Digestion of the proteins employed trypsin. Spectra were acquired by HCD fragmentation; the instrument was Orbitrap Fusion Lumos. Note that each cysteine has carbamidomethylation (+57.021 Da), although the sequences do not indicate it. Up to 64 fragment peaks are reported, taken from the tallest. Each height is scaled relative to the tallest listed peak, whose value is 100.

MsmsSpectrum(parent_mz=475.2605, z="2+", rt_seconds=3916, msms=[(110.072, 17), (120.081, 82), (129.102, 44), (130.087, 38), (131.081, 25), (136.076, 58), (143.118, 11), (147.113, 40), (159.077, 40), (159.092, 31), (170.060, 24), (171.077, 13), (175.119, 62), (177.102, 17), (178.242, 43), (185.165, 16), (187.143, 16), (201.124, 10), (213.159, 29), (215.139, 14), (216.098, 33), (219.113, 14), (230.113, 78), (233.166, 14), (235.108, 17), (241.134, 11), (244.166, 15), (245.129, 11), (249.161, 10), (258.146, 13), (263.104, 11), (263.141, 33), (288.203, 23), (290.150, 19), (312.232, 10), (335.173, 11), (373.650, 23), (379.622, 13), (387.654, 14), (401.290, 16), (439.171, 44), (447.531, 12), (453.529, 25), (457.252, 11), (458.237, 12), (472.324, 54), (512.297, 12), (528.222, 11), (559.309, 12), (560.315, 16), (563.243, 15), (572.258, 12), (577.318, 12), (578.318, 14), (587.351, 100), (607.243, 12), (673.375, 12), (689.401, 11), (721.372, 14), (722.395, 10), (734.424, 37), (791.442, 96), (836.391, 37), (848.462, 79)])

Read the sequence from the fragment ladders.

Precursor m/z = 475.2605, charge = 2+, neutral mass = 948.506 Da.

y-ion series, C-terminus onward, starting at 19.018 (water plus a proton):
y1 175.119: +156.101 = R
y2 288.203: +113.084 = L/I
y3 401.290: +113.087 = L/I
y4 472.324: +71.034 = A
y5 587.351: +115.027 = D
y6 734.424: +147.073 = F
y7 791.442: +57.018 = G
y8 848.462: +57.020 = G
Between the last y ion and the whole peptide (MH+): 101.05 = T

Here is the b series, read from the N-terminus and starting from a proton (1.007):
b2 159.077: +158.070 = a gap consistent with A + S, or G + T
b3 216.098: +57.021 = G

TGGFDALLR is the matched peptide, and its calculated mass is 948.503 Da. The steps do not tell L from I, so the letters chosen there are not shown by the ladders.

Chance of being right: 99%
Fragment annotation: y5 587.351 | y7 791.442 | immonium F 120.081 | y8 848.462 | y1 175.119 | y4 472.324 | b2 159.077 | y6 734.424 | b3 216.098 | a2 131.081 | y2 288.203 | y3 401.290